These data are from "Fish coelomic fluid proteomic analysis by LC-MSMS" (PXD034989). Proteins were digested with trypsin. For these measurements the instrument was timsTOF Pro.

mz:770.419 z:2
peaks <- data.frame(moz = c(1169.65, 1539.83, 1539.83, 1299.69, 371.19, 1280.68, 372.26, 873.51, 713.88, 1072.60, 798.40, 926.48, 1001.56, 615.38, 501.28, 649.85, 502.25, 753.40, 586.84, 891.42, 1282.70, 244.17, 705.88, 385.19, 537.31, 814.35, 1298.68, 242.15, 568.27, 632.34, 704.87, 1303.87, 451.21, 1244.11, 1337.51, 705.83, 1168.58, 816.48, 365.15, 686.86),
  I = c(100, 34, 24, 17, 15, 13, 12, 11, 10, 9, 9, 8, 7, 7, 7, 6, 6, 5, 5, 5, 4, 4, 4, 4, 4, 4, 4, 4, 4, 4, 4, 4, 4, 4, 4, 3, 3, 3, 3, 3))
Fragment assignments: 244.17: y2 +PK | 372.26: y3 +K | 816.48: y7 | 873.51: y8 +G | 1001.56: y10 +GA | 501.28: y10++ | 1072.60: y11 +A | 1169.65: y12 +P | 1298.68: y13 +E | 649.85: y13++ | 713.88: y14++ +Q | 242.15: b2 +IQ | 371.19: b3 +E | 1168.58: b12 | 1280.68: y13-H2O | 704.87: y14-H2O++ | 451.21: b4-NH3 | 1539.83: precursor
Leading candidate: IQEPAGAGTTEIKPK
Estimated probability: 0.99
Also possible: none in contention
Mods: none | Molecular formula: C67H114N18O23 | Intensity explained: 63% | Cleavages seen: 9 of 14 | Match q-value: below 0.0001 | Source protein: Collagen alpha-1(XVIII) chain isoform X1 (LOC106569208, A0A1S3LYA5) | Stretches of unproven order: G6-A7, T9-I12, P14-K15